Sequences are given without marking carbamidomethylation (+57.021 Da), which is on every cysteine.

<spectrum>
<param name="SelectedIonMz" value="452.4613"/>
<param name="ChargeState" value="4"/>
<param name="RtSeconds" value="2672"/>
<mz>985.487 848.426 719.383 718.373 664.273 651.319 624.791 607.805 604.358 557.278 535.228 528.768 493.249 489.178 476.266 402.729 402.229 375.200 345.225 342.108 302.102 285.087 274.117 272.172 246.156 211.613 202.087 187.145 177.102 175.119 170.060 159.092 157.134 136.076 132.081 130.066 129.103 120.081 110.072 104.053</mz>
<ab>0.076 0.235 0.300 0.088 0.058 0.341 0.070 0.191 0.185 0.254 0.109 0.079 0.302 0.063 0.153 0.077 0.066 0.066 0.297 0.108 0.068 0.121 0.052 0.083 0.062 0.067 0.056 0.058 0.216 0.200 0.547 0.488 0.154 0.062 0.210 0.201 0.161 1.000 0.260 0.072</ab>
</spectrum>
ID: WDGFSTGAHEDKMGIR (prob. 99%)
Mods: none | Chemical formula: C78H115N23O25S | Precursor error: +0.3 ppm | Matched intensity: 62% | Protein: Acyl-CoA dehydrogenase, short-chain specific (acdB, Q188I5) | Organism: Clostridioides difficile
Fragment assignments: y1 = 175.119; y3 = 345.225; y4 = 476.266; y5 = 604.358; y6 = 719.383; y7 = 848.426; y8 = 985.487; y8^2 = 493.249; y9^2 = 528.768; y10^2 = 557.278; y11^2 = 607.805; y12^2 = 651.319; a2 = 274.117; immonium M = 104.053; immonium H = 110.072; immonium F = 120.081; immonium W = 159.092

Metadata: The sample was obtained from Clostridioides difficile 630. Enzymatic digestion was performed using trypsin. The peptide ions were fragmented by HCD; the mass spectrometer was Q Exactive HF.